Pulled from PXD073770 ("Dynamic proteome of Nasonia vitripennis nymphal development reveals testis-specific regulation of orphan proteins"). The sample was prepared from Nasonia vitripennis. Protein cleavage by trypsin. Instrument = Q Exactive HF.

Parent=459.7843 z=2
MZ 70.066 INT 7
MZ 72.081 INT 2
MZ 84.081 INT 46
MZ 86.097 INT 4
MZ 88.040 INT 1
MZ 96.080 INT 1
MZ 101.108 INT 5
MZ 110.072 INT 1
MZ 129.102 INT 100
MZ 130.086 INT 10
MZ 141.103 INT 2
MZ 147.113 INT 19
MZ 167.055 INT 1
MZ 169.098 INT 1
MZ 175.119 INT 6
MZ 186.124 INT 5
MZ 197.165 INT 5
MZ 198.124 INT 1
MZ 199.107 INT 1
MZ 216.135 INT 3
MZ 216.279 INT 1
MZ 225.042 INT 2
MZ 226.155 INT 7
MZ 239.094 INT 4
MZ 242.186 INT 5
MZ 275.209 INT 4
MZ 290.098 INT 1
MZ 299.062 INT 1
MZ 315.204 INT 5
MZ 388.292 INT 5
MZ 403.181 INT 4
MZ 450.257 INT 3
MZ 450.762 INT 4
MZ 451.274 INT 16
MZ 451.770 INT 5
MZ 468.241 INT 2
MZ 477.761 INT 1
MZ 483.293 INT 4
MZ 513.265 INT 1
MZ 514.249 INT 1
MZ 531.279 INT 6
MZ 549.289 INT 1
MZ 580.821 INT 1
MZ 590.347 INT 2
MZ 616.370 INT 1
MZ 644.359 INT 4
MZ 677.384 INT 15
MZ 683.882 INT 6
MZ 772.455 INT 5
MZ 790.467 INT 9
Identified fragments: 147.113 = y(1) +K, 275.209 = y(2) +K, 388.292 = y(3) +L, 590.347 = y(5) +SD, 677.384 = y(6) +S, 790.467 = y(7) +L, 242.186 = b(2) +KL, 531.279 = b(5) +SSD, 644.359 = b(6) +L, 772.455 = b(7) +K, 129.102 = y(1)-H2O, 130.086 = y(1)-NH3, 513.265 = b(5)-H2O, 514.249 = b(5)-NH3, 101.108 = a(1), 616.370 = a(6), 451.274 = precursor-NH3(2+), 290.098 = int(SSD), 403.181 = int(LSSD), 84.081 = imm(K-NH3), 86.097 = imm(L/I), 88.040 = imm(D)
Best match: KLSSDLKK (0.99)
Molecular formula: C40H75N11O13; Monoisotopic mass: 917.5546 Da; Backbone bonds with an ion: 6 of 7; Observed mass: 917.554 Da; Residues the ladder does not order: S4-D5